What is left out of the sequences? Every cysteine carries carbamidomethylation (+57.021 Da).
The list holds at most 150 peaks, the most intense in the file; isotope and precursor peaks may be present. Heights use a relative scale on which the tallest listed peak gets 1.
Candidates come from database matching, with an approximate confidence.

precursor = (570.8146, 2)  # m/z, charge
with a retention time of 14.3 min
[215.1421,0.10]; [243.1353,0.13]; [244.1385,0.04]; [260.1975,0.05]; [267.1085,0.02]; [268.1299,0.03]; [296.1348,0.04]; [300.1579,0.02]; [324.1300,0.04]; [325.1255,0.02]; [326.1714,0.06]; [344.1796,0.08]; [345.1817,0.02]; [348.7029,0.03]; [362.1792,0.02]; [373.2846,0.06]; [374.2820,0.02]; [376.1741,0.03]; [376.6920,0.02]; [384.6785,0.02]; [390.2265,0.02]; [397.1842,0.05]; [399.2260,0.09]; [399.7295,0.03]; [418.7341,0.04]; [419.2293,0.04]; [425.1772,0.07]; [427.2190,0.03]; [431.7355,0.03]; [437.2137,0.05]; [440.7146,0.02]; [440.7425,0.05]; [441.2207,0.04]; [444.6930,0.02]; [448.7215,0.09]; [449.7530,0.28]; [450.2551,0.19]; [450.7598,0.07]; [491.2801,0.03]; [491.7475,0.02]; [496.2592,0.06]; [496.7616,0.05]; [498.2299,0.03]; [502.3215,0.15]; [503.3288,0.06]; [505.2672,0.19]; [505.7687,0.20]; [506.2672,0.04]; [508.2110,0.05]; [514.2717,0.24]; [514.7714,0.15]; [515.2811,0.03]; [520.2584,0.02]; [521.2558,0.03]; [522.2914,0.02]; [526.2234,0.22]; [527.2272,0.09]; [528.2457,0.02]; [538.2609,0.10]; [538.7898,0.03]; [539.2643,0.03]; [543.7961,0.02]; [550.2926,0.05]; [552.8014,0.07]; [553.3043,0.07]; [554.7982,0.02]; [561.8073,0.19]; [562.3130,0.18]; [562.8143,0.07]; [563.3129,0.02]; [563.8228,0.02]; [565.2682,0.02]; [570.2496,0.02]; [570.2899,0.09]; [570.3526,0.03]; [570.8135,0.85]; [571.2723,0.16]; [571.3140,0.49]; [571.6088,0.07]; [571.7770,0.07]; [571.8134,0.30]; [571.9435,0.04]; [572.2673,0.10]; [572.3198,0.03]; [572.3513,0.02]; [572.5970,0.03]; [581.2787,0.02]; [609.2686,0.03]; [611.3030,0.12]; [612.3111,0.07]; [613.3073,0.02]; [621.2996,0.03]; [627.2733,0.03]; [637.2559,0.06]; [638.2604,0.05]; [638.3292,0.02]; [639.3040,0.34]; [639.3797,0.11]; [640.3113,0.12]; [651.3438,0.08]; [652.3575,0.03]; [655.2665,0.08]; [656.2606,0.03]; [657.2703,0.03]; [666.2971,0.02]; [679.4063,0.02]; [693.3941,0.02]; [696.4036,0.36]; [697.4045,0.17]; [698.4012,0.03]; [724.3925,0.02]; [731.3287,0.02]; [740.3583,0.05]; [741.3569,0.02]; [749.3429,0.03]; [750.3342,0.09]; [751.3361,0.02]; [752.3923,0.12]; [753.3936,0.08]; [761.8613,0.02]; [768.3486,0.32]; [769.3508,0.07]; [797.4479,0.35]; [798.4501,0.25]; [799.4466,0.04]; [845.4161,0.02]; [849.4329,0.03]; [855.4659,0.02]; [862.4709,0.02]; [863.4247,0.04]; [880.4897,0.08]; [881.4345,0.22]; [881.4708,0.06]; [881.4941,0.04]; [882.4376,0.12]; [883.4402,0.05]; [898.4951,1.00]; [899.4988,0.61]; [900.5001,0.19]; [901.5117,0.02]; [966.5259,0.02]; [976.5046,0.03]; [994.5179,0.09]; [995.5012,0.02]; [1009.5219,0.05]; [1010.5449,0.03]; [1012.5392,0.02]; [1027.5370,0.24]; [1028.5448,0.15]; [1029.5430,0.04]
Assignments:
ion	m/z
b2+	243.1353
b2+ iso1	244.1385
y2+	260.1975
internal HE	267.1085
internal TGH	296.1348
internal GHE	324.1300
b3-H2O+	326.1714
b3+	344.1796
b3+ iso1	345.1817
y6++	348.7029
y3+	373.2846
b7++	384.6785
y7-H2O++	390.2265
internal TTGH	397.1842
y7++	399.2260
y7++ iso1	399.7295
internal TGHE	425.1772
b4-H2O+	427.2190
internal GHEI	437.2137
y8-H2O++	440.7425
b8++	441.2207
y8++	449.7530
y8++ iso1	450.2551
y8++ iso2	450.7598
y4+	502.3215
y4+ iso1	503.3288
y9-H2O++	505.2672
y9-H2O++ iso1	505.7687
y9-H2O++ iso2	506.2672
y9++	514.2717
y9++ iso1	514.7714
precursor-H2O++	561.8073
precursor-H2O++ iso1	562.3130
precursor-H2O++ iso2	562.8143
precursor-H2O++ iso3	563.3129
precursor++	570.8135
precursor++ iso1	571.3140
precursor++ iso2	571.8134
precursor++ iso3	572.3198
b6-H2O+	621.2996
b6+	639.3040
y5+	639.3797
b6+ iso1	640.3113
y6+	696.4036
y6+ iso1	697.4045
a7+	740.3583
a7+ iso1	741.3569
b7-H2O+	750.3342
b7-H2O+ iso1	751.3361
b7+	768.3486
b7+ iso1	769.3508
y7+	797.4479
y7+ iso1	798.4501
y7+ iso2	799.4466
b8-H2O+	863.4247
y8-H2O+	880.4897
b8+	881.4345
y8-NH3+	881.4708
y8-H2O+ iso1	881.4941
b8+ iso1	882.4376
b8+ iso2	883.4402
y8+	898.4951
y8+ iso1	899.4988
y8+ iso2	900.5001
a9+	966.5259
b9-H2O+	976.5046
b9+	994.5179
y9-H2O+	1009.5219
y9+	1027.5370
y9+ iso1	1028.5448
y9+ iso2	1029.5430
Potential peptides:
1. LETTGHEILK (99%)
PTMs: none; Theoretical neutral mass: 1139.6186 Da; Precursor mass error: -3.5 ppm; Intensity explained: 74%; Cleavages seen: 9 of 9; Precursor neutral mass: 1139.615 Da; Order not fixed by the main ion series: none

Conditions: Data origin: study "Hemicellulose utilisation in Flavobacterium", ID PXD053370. Source species: Flavobacterium sp. F52. Sample details: material: whole cells; medium: minimal A medium with glucose. Proteins were cut into peptides with trypsin. Mass spectrometer: Orbitrap Fusion.